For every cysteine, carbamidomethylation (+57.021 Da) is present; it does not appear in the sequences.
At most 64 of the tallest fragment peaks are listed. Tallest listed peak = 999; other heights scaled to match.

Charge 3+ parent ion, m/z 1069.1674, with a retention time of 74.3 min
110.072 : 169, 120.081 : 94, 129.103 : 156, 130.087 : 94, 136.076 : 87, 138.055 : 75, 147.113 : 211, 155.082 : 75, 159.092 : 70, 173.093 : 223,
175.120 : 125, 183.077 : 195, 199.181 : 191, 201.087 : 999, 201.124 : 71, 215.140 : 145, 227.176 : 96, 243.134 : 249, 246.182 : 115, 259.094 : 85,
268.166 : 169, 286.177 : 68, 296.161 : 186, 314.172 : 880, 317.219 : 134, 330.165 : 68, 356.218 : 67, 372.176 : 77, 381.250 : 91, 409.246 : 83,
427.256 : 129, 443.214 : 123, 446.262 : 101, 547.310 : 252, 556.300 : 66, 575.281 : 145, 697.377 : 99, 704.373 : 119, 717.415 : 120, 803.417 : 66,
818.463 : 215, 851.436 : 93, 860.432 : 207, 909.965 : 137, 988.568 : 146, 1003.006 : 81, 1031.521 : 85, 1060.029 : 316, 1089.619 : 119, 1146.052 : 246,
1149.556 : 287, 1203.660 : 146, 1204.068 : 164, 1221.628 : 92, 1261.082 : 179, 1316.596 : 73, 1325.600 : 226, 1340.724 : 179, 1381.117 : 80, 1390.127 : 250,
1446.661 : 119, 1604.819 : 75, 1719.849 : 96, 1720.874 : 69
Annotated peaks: [(147.11, "y1 +K"), (246.18, "y2 +V"), (317.22, "y3 +A"), (446.26, "y4 +E"), (547.31, "y5 +T"), (717.42, "y7 +GI"), (818.46, "y8 +T"), (988.57, "y10 +GI"), (1089.62, "y11 +T"), (1203.66, "y12 +N"), (1340.72, "y13 +H"), (1604.82, "y15 +TY"), (1719.85, "y16 +D"), (860.43, "y16(2+)"), (909.97, "y17(2+) +V"), (1003.01, "y18(2+) +W"), (1031.52, "y19(2+) +G"), (1060.03, "y20(2+) +G"), (1146.05, "y22(2+) +GD"), (1261.08, "y24(2+) +DD"), (1325.60, "y25(2+) +E"), (1390.13, "y26(2+) +E"), (1446.66, "y27(2+) +I"), (201.09, "b2 +EA"), (314.17, "b3 +I"), (427.26, "b4 +I"), (556.30, "b5 +E"), (129.10, "y1-18"), (130.09, "y1-17"), (1316.60, "y25-18(2+)"), (1381.12, "y26-18(2+)"), (183.08, "b2-18"), (296.16, "b3-18"), (409.25, "b4-18"), (173.09, "a2"), (286.18, "a3"), (199.18, "II-28 internal"), (215.14, "IT internal"), (227.18, "II internal"), (243.13, "IE internal"), (259.09, "EE internal"), (356.22, "IIE internal"), (372.18, "IEE internal"), (110.07, "immonium H"), (136.08, "immonium Y"), (159.09, "immonium W")]
Match: EAIIEEDDGDGGWVDTYHNTGITGITEAVK
Assignment confidence: very high, 99%
PTMs: none
Chemical formula: C138H209N35O53
Calculated mass: 3204.4735 Da
Matched intensity: 80%
Backbone bonds with an ion: 23 of 29
From protein: Ubiquitin-like-conjugating enzyme ATG3 (ATG3, Q9NT62)
Taxon: Homo sapiens
Neutral mass: 3204.480 Da
Order not shown by the fragments: E1-A2, G9-D10, T16-Y17, G21-I22, G24-I25

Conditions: In terms of species, the sample is from Homo sapiens. Sample details: material: kidney tissue; method: LC-MS/MS, Q Exactive HF. Fragmentation technique: HCD.